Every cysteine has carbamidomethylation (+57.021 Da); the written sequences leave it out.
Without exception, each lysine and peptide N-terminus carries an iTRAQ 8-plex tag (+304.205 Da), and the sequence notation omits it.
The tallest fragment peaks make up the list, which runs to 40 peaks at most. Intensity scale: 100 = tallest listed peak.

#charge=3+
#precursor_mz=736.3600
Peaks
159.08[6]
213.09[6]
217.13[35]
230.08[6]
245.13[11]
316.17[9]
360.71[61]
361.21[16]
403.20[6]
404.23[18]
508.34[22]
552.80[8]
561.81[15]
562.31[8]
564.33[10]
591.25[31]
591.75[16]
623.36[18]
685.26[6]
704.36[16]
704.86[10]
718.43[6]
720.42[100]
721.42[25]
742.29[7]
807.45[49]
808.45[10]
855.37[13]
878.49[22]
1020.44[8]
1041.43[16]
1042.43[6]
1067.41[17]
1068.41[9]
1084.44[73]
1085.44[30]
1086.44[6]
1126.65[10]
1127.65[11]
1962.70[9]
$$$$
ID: unidentified

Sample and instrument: Sample organism: Phaeodactylum tricornutum. Sample conditions: material: cells; fraction: fraction 4. MS used: LTQ Orbitrap Velos. Low-resolution MS/MS; allow 0.5 m/z on fragment masses.